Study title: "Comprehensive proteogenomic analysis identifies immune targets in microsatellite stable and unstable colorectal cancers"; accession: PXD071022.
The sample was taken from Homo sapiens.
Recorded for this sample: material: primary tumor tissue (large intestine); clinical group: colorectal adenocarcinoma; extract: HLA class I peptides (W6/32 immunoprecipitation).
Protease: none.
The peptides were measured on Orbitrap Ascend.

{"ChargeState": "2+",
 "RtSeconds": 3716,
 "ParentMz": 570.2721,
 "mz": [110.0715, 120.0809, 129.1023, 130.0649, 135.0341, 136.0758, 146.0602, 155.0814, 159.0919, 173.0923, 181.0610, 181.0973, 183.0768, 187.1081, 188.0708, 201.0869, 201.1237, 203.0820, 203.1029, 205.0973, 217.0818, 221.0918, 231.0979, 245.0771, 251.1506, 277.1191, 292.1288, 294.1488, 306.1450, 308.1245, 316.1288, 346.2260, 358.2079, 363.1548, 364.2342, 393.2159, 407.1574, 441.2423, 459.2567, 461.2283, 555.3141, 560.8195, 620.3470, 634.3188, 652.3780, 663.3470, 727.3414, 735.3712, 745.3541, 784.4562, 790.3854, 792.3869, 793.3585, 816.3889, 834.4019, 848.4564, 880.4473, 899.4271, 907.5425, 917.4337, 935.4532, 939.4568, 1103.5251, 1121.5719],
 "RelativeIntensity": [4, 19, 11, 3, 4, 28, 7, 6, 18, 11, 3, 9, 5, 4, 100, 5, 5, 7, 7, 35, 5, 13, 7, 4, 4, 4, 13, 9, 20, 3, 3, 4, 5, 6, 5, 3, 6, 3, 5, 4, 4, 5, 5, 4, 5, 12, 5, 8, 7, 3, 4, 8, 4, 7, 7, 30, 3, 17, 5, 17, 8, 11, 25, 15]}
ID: EAFEKSAATW (near certain, 99%)
Molecular formula: C52H74N12O17; Precursor error: +0.1 ppm; Share of listed intensity explained: 32%; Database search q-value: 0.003; From protein: Spectrin beta chain, non-erythrocytic 1 (SPTBN1, Q01082); Position in protein: 2060-2069; Species: Homo sapiens; Neutral mass: 1138.530 Da; Residues whose order the peaks leave open: E1-A2, K5-A8
Fragment assignments: 205.0973 = y1; 306.1450 = y2; 120.0809 = imm. F; 159.0919 = imm. W; 917.4337 = b9-H2O; 663.3470 = y6; 939.4568 = y8; 173.0923 = a2; 294.1488 = b5-H2O²⁺; 792.3869 = y7; 935.4532 = b9; 816.3889 = b8-H2O; 745.3541 = b7-H2O; 834.4019 = b8; 358.2079 = int. KSAA; 201.0869 = b2; 183.0768 = b2-H2O; 461.2283 = y8-H2O²⁺